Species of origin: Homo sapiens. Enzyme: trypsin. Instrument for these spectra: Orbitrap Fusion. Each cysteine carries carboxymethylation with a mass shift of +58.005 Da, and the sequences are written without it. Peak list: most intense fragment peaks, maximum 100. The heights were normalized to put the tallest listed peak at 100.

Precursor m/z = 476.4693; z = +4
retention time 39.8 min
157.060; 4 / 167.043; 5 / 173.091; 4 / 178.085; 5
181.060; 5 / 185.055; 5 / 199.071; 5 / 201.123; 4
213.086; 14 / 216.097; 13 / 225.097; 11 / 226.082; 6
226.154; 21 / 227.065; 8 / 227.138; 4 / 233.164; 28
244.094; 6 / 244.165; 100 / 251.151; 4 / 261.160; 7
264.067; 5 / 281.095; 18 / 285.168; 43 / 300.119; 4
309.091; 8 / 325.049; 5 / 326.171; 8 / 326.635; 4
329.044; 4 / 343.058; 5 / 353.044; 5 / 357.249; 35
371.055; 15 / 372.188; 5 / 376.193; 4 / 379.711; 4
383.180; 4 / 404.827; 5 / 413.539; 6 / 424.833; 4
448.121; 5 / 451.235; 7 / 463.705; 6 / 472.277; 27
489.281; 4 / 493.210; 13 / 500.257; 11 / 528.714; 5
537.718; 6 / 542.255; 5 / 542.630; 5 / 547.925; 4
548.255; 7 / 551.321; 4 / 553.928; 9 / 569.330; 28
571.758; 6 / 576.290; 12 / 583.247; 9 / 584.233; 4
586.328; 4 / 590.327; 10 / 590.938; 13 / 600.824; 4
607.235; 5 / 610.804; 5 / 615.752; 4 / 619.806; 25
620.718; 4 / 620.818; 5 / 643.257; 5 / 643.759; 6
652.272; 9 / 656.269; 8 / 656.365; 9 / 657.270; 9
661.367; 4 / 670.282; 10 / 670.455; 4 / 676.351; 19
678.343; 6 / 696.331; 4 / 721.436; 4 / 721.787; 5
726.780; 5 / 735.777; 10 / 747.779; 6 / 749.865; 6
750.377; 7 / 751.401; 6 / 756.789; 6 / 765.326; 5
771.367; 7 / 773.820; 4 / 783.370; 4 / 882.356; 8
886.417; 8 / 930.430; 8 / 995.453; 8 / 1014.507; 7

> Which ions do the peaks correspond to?
internal LS 201.123
internal PD 213.086
a2 216.097
internal SH 225.097
b2-H2O 226.082
y2-H2O 226.154
b2-NH3 227.065
y2-NH3 227.138
internal FL-CO 233.164
b2 244.094
y2 244.165
internal FL 261.160
internal CF-CO 281.095
y5²⁺ 285.168
internal DSP 300.119
internal CF 309.091
internal PDL 326.171
y3 357.249
y11³⁺ 413.539
y12³⁺ 451.235
y4 472.277
y13³⁺ 500.257
y5-H2O 551.321
y14³⁺ 553.928
y5 569.330
y10²⁺ 576.290
y11-H2O²⁺ 610.804
y11²⁺ 619.806
y6 656.365
y12²⁺ 676.351
b13²⁺ 773.820
y8 886.417
y9 1014.507

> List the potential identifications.
NECFLSHKDDSPDLPK (confident)

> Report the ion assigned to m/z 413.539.
The peak at m/z 413.539 is assigned to y11³⁺, which represents the last 11 residues (SHKDDSPDLPK), charge 3+.

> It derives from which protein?
Albumin (ALB, P02769, Bos taurus), residues 123 to 138.

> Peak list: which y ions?
y2, y3, y4, y5, y6, y8, y9, y10, y11, y12, y13 and y14.

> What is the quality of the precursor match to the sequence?
m/z calculated: 476.4689. Resulting error: +0.8 ppm.